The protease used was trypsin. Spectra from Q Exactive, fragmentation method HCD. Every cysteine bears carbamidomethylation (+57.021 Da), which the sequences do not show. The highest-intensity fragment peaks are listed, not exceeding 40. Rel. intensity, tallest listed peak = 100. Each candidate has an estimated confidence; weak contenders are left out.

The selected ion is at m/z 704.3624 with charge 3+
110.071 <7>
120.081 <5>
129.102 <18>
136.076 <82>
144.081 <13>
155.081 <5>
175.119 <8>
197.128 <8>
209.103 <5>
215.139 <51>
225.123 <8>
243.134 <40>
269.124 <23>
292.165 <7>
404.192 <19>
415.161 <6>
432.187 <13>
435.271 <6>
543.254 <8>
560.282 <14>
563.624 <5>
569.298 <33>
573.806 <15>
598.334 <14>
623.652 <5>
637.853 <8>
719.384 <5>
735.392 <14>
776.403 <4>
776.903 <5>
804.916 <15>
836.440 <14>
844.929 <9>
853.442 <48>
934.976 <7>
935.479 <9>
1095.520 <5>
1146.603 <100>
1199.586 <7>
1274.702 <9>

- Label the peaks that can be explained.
  175.119 is y1 | 435.271 is y3 | 598.334 is y4 | 735.392 is y5 | 836.440 is y6 | 1146.603 is y9 | 573.806 is y9(2+) | 1274.702 is y10 | 637.853 is y10(2+) | 719.384 is y11(2+) | 776.403 is y12(2+) | 804.916 is y13(2+) | 853.442 is y14(2+) | 569.298 is y14(3+) | 934.976 is y15(2+) | 623.652 is y15(3+) | 243.134 is b2 | 844.929 is y14-NH3(2+) | 225.123 is b2-H2O | 215.139 is a2 | 155.081 is int(PG) | 269.124 is int(PGN) | 292.165 is int(YK) | 432.187 is int(YPGN) | 560.282 is int(PGNYK) | 110.071 is immonium H | 120.081 is immonium F | 136.076 is immonium Y | 776.903 is y12(2+) isotope | 935.479 is y15(2+) isotope

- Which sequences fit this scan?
  ELYPGNYKPNVTHYFLR (99%)